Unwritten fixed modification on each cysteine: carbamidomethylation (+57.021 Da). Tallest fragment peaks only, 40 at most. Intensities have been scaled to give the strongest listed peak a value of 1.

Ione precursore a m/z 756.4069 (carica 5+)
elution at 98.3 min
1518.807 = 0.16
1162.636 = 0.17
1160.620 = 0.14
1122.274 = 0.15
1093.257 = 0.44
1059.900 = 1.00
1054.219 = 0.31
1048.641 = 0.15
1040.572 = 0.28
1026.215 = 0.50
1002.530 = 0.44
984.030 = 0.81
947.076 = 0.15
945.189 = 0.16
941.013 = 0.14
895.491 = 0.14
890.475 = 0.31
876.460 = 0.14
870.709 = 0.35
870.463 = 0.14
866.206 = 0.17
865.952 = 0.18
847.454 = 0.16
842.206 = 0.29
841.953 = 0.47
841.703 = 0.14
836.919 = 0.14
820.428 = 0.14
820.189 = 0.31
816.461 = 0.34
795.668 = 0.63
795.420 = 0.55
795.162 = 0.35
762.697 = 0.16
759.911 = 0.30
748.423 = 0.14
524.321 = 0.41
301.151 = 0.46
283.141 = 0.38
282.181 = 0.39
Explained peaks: y9++ at 524.321 | y10+ at 1162.636 | y13+ at 1518.807 | y13++ at 759.911 | y14++ at 816.461 | y17++ at 984.030 | y18++ at 1040.572 | y24+++ at 945.189 | y26+++ at 1002.530 | y27+++ at 1026.215 | y28+++ at 1059.900 | b3-H2O+ at 282.181 | int. SVN-H2O at 283.141 | int. SVN at 301.151
Possible peptides:
* LSVNSVTAGDYSRPLHISTFINELDSGFRLLNLK with an M+1 precursor (prob. 90%)
Mods: none
Bond coverage: 10 of 33
Protein match: Translin (TSN, Q15631)
Residues: 154-187
Observed mass: 3776.998 Da (M+1 peak)

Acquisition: Species: Homo sapiens. Experimental condition: strain: U2OS; treatment: untreated; time: 0 h; extract: His10-SUMO-2 conjugate purification (denaturing). Protease used: trypsin. The fragmentation method was HCD.